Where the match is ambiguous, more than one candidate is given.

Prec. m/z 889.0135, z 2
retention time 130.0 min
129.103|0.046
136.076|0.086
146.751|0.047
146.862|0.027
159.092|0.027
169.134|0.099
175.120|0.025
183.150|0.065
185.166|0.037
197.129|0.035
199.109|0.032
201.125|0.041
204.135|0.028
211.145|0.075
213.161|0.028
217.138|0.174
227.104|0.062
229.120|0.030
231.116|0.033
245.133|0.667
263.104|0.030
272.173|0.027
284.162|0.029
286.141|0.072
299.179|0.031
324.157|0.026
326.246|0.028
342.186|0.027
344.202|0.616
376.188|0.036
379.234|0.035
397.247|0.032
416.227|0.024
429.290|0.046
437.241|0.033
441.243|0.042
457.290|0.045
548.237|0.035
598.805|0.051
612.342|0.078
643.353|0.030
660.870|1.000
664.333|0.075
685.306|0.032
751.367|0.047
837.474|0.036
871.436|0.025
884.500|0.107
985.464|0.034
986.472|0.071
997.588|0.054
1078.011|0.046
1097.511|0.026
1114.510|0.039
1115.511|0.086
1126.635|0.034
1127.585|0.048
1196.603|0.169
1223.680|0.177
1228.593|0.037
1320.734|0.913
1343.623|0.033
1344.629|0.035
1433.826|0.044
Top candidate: LMVLPPELGALNLGSPR, 0.99
Modifications: none
Chemical formula: C80H137N21O22S
Precursor mass error: +8.8 ppm
Share of listed intensity explained: 72%
Cleavages seen: 11 of 16
Taxon: Nematostella vectensis
Precursor neutral mass: 1776.012 Da
Stretches of unproven order: L1-M2, G9-L11, N12-L13, G14-S15
Ion assignments:
m/z 175.120: y1
m/z 183.150: int(LP-CO)
m/z 185.166: int(VL-CO)
m/z 199.109: int(PE-CO)
m/z 211.145: int(LP)
m/z 213.161: int(VL)
m/z 217.138: a2
m/z 227.104: int(PE)
m/z 231.116: int(MV)
m/z 245.133: b2
m/z 272.173: y2
m/z 324.157: int(PPE)
m/z 344.202: b3
m/z 416.227: y4
m/z 429.290: a4
m/z 437.241: int(LPPE)
m/z 457.290: b4
m/z 612.342: y12^2+
m/z 643.353: y6
m/z 660.870: y13^2+
m/z 884.500: y9
m/z 997.588: y10
m/z 1126.635: y11
m/z 1223.680: y12
m/z 1320.734: y13
m/z 1433.826: y14

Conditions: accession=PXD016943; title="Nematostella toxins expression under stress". The sample is from Nematostella vectensis. The sample: material: whole polyps (3 females pooled); strain: North Carolina population; treatment: control (20 °C, normal conditions). Peptides were produced with trypsin as the protease. Fragmentation was carried out by HCD, with Q Exactive as the instrument.